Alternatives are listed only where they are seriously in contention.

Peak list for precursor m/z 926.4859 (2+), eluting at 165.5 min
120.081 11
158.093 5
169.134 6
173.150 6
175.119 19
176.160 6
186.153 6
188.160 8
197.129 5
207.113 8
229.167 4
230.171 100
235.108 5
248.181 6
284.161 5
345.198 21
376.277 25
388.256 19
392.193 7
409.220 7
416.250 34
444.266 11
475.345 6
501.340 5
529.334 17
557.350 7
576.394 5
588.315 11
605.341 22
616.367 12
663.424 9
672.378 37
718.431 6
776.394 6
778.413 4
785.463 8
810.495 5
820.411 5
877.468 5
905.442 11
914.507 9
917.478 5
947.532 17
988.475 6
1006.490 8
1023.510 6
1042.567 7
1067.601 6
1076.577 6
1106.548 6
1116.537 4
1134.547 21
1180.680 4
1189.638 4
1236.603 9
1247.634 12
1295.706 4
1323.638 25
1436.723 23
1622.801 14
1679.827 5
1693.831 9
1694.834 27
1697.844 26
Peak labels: 175.12 [y1 +R]; 409.22 [y3 +SF]; 605.34 [y5 +PV]; 718.43 [y6 +L]; 947.53 [y8 +TQ]; 1076.58 [y9 +E]; 1236.60 [y10 +C(cam)]; 1323.64 [y11 +S]; 1436.72 [y12 +L]; 416.25 [b1 +(tmt)-W]; 529.33 [b2 +L]; 616.37 [b3 +S]; 776.39 [b4 +C(cam)]; 905.44 [b5 +E]; 1006.49 [b6 +T]; 1134.55 [b7 +Q]; 1247.63 [b8 +L]; 158.09 [y1-NH3]; 392.19 [y3-NH3]; 588.32 [y5-NH3]; 988.48 [b6-H2O]; 1116.54 [b7-H2O]; 388.26 [a1]; 501.34 [a2]; 1106.55 [a7]; 917.48 [parent-H2O^2]; 169.13 [int. PV-CO]; 197.13 [int. PV]; 207.11 [int. SF-CO]; 235.11 [int. SF]; 284.16 [int. PVS]; 120.08 [imm F]; 230.17 [intact tag]
Sequence: (tmt)-WLSC(cam)ETQLPVSFR - 99%
Calculated mass: 1850.9552 Da | Mass error: +1.1 ppm | Share of listed intensity explained: 60% | Bond coverage: 10 of 12

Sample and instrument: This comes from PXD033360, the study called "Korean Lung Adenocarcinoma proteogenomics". Sampled organism(s): Homo sapiens. For digestion, trypsin was used. Fragment spectra were generated by HCD and measured on Q Exactive.